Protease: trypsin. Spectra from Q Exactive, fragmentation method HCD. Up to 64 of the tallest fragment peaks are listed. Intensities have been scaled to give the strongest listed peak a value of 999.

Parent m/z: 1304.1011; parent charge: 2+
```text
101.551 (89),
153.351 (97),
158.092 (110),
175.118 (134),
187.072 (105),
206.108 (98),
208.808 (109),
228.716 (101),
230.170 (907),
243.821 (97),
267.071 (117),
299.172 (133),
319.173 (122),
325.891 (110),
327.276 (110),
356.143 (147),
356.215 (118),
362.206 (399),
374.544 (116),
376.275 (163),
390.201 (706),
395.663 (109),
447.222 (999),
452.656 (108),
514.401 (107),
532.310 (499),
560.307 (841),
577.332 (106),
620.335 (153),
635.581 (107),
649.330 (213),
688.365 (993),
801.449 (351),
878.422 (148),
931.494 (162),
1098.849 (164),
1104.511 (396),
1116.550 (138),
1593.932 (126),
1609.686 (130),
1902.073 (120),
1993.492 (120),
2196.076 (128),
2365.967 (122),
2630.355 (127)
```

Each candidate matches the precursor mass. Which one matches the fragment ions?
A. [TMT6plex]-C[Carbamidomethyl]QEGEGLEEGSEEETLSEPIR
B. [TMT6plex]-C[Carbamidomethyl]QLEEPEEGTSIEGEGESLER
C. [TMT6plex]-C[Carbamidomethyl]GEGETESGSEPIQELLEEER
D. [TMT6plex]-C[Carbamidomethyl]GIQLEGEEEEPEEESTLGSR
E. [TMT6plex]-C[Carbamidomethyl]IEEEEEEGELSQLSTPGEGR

Answer D: [TMT6plex]-C[Carbamidomethyl]GIQLEGEEEEPEEESTLGSR.

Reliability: high, 99%
Matched peaks: y1-NH3 158.092, y1 175.118, EG internal 187.072, cleaved tag 230.170, GIQ internal 299.172, y3 319.173, EEP internal 356.143, a1 362.206, b1 390.201, b2 447.222, a3 532.310, b3 560.307, y6 620.335, b4 688.365, b5 801.449, y8 878.422, y10 1104.511, b8 1116.550